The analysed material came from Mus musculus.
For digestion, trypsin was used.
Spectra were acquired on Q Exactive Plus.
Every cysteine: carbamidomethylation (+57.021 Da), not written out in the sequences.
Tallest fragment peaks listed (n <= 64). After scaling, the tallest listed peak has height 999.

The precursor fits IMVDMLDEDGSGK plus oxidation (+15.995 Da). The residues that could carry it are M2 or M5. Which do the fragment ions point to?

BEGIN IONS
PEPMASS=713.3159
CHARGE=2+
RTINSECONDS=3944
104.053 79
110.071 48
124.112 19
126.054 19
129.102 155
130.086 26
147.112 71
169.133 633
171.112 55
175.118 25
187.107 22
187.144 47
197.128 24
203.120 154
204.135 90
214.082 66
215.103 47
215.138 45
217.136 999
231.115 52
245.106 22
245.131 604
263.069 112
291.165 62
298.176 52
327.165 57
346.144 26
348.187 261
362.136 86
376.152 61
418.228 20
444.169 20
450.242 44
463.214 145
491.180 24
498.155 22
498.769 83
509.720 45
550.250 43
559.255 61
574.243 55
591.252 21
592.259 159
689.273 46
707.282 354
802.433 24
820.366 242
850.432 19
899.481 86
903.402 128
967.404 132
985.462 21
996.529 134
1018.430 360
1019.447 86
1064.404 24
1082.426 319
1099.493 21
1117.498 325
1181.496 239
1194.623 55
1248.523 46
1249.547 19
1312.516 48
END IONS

So it is M5: IMVDM(ox)LDEDGSGK. When tested against b2 at 245.131, y10 at 1082.426 and y11 at 1181.496, the placement at M5 holds and the placement at M2 does not.

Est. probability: 0.99
Peak labels: 217.14 = a2, 245.13 = b2, 1018.43 = y10-CH4SO, 707.28 = y7, 1117.50 = y11-CH4SO, 1082.43 = y10, 348.19 = y4, 820.37 = y8, 1181.50 = y11, 592.26 = y6, 129.10 = y1-H2O, 203.12 = int MV-CO, 463.21 = y5, 967.40 = y9, 903.40 = y9-CH4SO, 263.07 = int DM(ox), 204.14 = y2, 362.14 = int VDM(ox), 104.05 = immonium M, 147.11 = y1, 291.17 = y3, 376.15 = int DM(ox)L, 559.26 = y11-CH4SO++, 574.24 = y6-H2O, 231.12 = int MV, 215.10 = int VD, 689.27 = y7-H2O, 130.09 = y1-NH3, 346.14 = int MVD, 491.18 = int DM(ox)LD, 187.11 = y2-NH3, 591.25 = y11++